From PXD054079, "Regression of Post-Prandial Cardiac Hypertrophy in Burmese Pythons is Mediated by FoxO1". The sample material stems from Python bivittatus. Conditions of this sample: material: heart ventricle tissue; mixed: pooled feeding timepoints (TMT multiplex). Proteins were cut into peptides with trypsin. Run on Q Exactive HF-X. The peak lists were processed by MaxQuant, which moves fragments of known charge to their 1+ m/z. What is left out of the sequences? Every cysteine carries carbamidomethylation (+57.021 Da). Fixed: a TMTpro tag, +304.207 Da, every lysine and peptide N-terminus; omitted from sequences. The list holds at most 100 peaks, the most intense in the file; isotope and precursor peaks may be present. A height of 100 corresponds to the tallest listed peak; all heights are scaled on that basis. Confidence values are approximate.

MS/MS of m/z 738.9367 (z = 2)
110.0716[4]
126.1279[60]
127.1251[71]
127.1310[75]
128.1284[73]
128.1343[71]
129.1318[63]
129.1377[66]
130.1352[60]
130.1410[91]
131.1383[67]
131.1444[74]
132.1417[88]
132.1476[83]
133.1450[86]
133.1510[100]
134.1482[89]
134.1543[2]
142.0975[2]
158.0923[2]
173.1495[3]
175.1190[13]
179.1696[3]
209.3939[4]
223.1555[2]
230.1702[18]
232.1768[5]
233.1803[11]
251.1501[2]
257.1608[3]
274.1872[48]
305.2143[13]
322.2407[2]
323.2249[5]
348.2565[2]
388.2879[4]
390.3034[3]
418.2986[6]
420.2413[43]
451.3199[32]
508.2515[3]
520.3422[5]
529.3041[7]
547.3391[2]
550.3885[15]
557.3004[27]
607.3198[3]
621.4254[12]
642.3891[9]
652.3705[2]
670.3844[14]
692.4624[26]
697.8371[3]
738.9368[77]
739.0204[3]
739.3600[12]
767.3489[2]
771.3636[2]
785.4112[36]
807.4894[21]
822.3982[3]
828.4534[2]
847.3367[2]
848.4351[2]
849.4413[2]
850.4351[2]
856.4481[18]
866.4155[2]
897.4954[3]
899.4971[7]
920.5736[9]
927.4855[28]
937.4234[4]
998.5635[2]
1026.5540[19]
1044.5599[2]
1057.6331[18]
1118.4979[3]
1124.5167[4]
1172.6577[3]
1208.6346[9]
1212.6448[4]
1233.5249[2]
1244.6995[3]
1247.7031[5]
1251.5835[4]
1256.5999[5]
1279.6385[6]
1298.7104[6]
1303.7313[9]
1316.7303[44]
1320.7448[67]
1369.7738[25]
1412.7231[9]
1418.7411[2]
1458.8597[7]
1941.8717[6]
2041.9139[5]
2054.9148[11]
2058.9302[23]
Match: DHIDAAVK (confidence 99%)
Chemical formula: C53[13C]14H111N13[15N]4O19
Monoisotopic mass: 1475.8593 Da
Mass error: -0.3 ppm
Bond coverage: 7 of 7
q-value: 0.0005
Source protein: Bifunctional glutamate/proline--tRNA ligase (EPRS, A0A9F5IZ24)
Fragment matches: 110.0716 (imm(H)), 126.1279 (tag reporter), 127.1251 (tag reporter), 127.1310 (tag reporter), 128.1284 (tag reporter), 128.1343 (tag reporter), 129.1318 (tag reporter), 129.1377 (tag reporter), 130.1352 (tag reporter), 130.1410 (tag reporter), 131.1383 (tag reporter), 131.1444 (tag reporter), 132.1417 (tag reporter), 132.1476 (tag reporter), 133.1450 (tag reporter), 133.1510 (tag reporter), 134.1482 (tag reporter), 134.1543 (tag reporter), 223.1555 (int(HI-28)), 251.1501 (int(HI)), 305.2143 (intact tag), 420.2413 (b1), 451.3199 (y1), 550.3885 (y2), 557.3004 (b2), 621.4254 (y3), 642.3891 (a3), 652.3705 (b3-18), 670.3844 (b3), 692.4624 (y4), 738.9368 (prec(2+)), 785.4112 (b4), 807.4894 (y5), 828.4534 (a5), 856.4481 (b5), 899.4971 (a6), 920.5736 (y6), 927.4855 (b6), 998.5635 (a7), 1026.5540 (b7), 1057.6331 (y7)